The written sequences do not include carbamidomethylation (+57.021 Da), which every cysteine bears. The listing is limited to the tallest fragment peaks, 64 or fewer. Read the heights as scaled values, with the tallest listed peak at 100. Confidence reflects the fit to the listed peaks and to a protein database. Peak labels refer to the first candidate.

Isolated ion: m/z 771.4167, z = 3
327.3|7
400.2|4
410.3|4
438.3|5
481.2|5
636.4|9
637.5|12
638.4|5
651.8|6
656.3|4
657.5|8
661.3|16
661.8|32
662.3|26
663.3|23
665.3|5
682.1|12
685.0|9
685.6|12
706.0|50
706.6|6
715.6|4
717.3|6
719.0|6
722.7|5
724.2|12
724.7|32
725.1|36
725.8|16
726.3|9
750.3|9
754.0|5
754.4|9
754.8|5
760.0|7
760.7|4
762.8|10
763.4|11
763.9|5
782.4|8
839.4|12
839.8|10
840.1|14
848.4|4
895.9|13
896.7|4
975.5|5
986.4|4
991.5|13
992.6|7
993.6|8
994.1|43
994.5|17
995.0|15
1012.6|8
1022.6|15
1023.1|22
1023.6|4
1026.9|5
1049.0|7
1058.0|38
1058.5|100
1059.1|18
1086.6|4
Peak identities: 400.2 -> y3, 661.8 -> y12^2, 725.1 -> y13^2, 782.4 -> y14^2, 839.4 -> y15^2, 895.9 -> y16^2, 1058.0 -> y20^2, 327.3 -> b4, 636.4 -> b7, 750.3 -> b8, 991.5 -> b10, 994.5 -> y9-17, 992.6 -> b10 iso1
Candidates: {"VVAGPVLNLQPGRPPTSNDQPR": 0.90}
Mods: none; Theoretical neutral mass: 2311.2397 Da; Error: -4.9 ppm; Intensity explained: 24%; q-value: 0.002; Protein: EF-hand domain-containing protein (AB1Y20_016585, A0AB34IBS7); Position in protein: 529-550; Observed mass: 2311.228 Da; Order taken from the database: A3-G4, P5-V6, P11-D19, Q20-R22

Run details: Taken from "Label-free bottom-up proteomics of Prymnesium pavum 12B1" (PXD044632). Sample species: Prymnesium parvum. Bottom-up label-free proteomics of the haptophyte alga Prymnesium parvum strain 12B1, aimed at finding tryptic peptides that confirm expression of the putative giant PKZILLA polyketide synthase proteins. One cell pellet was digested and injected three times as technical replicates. Sample details: strain: 12B1; material: lyophilized cell pellet; extract: tryptic peptides (urea/SDS lysate). Peptides were generated by digestion with trypsin. MS instrument: Orbitrap Fusion | fragmentation: CID. Fragment masses are of low resolution, good to about 0.5 m/z.